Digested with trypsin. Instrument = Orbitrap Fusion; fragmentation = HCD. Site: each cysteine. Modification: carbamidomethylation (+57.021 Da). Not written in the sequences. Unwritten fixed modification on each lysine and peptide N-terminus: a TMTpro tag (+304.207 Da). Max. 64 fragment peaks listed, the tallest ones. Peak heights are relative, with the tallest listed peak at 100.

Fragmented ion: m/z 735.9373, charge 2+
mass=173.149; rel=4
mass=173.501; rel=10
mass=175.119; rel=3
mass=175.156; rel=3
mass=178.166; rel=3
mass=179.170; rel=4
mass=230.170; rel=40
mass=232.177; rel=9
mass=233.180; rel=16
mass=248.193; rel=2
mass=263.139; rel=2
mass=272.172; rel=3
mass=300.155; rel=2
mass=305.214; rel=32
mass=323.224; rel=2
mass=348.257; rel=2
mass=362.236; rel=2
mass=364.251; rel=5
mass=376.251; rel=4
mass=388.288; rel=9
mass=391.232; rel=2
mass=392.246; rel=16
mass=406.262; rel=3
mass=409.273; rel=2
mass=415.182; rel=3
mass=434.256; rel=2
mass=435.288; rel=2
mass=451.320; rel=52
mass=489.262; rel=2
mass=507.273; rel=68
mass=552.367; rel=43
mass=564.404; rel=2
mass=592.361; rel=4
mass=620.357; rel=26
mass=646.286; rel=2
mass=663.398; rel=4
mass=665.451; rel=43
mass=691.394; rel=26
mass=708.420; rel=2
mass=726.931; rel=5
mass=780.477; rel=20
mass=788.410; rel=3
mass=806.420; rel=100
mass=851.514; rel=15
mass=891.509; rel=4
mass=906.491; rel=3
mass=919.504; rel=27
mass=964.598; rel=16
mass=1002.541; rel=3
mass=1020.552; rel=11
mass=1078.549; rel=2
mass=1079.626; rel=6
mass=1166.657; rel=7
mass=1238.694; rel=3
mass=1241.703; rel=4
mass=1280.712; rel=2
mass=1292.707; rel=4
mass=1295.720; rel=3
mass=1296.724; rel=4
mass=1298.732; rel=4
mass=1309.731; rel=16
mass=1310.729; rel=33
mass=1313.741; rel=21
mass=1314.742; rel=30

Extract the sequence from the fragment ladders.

Precursor at m/z 735.9373 and 2+, hence neutral mass 1469.860 Da.

Series: y; read from: C-terminus; start: water plus a proton (19.018):
y1 451.320: +432.302 = K(+304.21)
y2 552.367: +101.047 = T
y3 665.451: +113.084 = L/I
y4 780.477: +115.026 = D
y5 851.514: +71.037 = A
y6 964.598: +113.084 = L/I
y7 1079.626: +115.028 = D
Whole peptide (MH+) minus the last y ion: 391.24 = S with the terminal +304.21

b series | from N-terminus | start H+ (1.007):
b1 392.246: +391.239 = S with the terminal +304.21
b2 507.273: +115.027 = D
b3 620.357: +113.084 = L/I
b4 691.394: +71.037 = A
b5 806.420: +115.026 = D
b6 919.504: +113.084 = L/I
b7 1020.552: +101.048 = T
From: last b ion; to: whole peptide (MH+ - H2O); difference: 432.30 = K(+304.21)

The peptide SDLADITK is the match, with a theoretical mass of 1469.859 Da. The ladders do not distinguish L from I.

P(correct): 99%
Annotated peaks: {"300.155": "internal DLA", "305.214": "cleaved tag", "364.251": "a1", "392.246": "b1", "415.182": "internal DLAD", "451.320": "y1", "489.262": "b2-H2O", "507.273": "b2", "552.367": "y2", "592.361": "a3", "620.357": "b3", "663.398": "a4", "665.451": "y3", "691.394": "b4", "726.931": "prec-H2O(2+)", "780.477": "y4", "788.410": "b5-H2O", "806.420": "b5", "851.514": "y5", "891.509": "a6", "919.504": "b6", "964.598": "y6", "1002.541": "b7-H2O", "1020.552": "b7", "1079.626": "y7"}